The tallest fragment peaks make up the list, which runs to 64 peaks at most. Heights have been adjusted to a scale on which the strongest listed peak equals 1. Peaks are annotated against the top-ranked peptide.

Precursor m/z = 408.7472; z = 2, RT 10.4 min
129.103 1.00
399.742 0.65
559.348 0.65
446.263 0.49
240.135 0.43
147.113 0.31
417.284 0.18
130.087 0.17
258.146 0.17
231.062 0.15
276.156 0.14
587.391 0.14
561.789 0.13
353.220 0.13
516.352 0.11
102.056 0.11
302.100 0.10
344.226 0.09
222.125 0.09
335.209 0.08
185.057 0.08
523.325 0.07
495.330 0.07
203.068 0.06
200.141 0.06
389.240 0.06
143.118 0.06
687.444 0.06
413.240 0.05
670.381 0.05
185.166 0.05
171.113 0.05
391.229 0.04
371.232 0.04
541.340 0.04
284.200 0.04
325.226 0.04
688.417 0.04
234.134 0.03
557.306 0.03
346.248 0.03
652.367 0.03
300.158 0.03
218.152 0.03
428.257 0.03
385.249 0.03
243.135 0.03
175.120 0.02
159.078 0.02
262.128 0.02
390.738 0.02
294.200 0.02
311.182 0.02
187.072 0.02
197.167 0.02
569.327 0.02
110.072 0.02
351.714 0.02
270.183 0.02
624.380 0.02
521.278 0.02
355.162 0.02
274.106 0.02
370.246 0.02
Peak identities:
147.11 → y1
276.16 → y2
389.24 → y3
446.26 → y4
559.35 → y5
687.44 → y6
344.23 → y6^2
258.15 → b2
371.23 → b3
428.26 → b4
541.34 → b5
670.38 → b6
129.10 → y1-H2O
130.09 → y1-NH3
240.14 → b2-H2O
353.22 → b3-H2O
523.33 → b5-H2O
652.37 → b6-H2O
102.06 → a1
399.74 → p-H2O^2
143.12 → internal LG-CO
171.11 → internal LG
243.14 → internal IE
284.20 → internal LGI
300.16 → internal GIE
413.24 → internal LGIE
ID: EKLGIEK (75%)

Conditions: The sample was taken from Desulfofundulus sp. TPOSR. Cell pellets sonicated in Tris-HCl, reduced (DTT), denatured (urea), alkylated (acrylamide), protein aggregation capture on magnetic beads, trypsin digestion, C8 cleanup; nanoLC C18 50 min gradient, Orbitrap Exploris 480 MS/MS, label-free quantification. Sample conditions: strain: TPOSR (DSM 110707); genome: GCF_011393055.1; material: cells; treatment: methanol (20 mM) as electron donor; time: mid-exponential phase. Cleavage enzyme: trypsin. Mass spectrometer: Orbitrap Exploris 480. Fragmentation method: HCD.